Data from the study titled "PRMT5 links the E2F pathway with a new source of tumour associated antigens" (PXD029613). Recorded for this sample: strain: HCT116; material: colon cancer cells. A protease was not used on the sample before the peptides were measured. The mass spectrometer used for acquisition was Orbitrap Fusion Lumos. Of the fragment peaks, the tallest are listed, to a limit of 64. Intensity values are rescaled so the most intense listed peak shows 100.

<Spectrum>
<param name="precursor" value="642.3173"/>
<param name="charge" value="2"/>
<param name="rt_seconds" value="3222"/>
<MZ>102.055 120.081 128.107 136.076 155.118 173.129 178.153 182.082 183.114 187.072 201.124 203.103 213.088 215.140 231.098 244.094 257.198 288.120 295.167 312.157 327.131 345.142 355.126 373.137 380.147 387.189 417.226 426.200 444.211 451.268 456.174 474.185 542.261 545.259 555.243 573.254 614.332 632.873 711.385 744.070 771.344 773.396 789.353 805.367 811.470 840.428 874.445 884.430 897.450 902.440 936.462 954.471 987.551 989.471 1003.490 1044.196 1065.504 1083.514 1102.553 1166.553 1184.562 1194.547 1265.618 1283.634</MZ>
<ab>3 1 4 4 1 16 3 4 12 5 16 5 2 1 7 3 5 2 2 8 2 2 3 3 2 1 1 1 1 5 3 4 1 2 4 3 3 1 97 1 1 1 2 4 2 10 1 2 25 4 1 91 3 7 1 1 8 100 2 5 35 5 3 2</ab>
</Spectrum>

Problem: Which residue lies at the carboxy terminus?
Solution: Residue: tyrosine (Y).

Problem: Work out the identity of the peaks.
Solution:
y_1 182.082
y_2 295.167
y_3 451.268
y_4 614.332
y_5 711.385
y_6 840.428
y_7 897.450
y_8 954.471
y_9 1083.514
y_9++ 542.261
y_10 1184.562
b_2 201.124
b_4 387.189
b_5 444.211
b_6 573.254
b_9 989.471
b_10 1102.553
y_8-H2O 936.462
y_9-H2O 1065.504
y_10-H2O 1166.553
b_2-H2O 183.114
b_3-H2O 312.157
b_5-H2O 426.200
b_6-H2O 555.243
a_2 173.129
a_6 545.259
parent 1283.634
internal EG 187.072
internal TE-CO 203.103
internal TE-H2O 213.088
internal TE 231.098
internal EGG 244.094
internal TEG 288.120
internal TEGG 345.142
internal EGGE 373.137
internal PYR 417.226
immonium E 102.055
immonium Y 136.076

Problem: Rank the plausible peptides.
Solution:
1. VTEGGEPYRLY [0.99]

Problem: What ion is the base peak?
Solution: mz=1083.514; ion=y_9; description=the last 9 residues (EGGEPYRLY), charge 1+